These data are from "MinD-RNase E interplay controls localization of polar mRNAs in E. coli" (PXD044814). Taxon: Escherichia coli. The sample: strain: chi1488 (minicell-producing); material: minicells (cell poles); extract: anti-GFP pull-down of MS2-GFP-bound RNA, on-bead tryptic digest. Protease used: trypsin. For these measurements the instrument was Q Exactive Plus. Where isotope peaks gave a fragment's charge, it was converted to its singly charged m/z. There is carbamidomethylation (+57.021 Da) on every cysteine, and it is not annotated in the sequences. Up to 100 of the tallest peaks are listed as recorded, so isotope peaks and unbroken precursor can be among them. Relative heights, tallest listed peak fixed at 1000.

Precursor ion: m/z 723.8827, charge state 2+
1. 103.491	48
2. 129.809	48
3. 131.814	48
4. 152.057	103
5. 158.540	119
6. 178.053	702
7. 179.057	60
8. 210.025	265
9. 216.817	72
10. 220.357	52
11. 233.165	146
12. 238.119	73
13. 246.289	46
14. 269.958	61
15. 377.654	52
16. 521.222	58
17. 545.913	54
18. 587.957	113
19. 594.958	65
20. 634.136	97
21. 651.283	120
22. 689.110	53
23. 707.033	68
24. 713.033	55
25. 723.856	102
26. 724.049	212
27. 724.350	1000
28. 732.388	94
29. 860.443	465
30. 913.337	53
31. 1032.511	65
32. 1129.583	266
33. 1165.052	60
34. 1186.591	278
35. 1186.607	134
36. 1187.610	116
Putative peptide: IFGPTAGAAQLEGSK [probable]
Modified residues: none
Molecular formula: C64H103N17O21
Calculated mass: 1445.7514 Da
Precursor mass error: -0.4 ppm
Matched intensity: 23%
Cleavages seen: 4 of 14
Species: Escherichia coli
Precursor neutral mass: 1445.751 Da
Peak annotations: 233.17 [a2+], 732.39 [y7+], 860.44 [y9+], 1129.58 [y12+], 1186.61 [y13+], 1187.61 [y13+ isotope]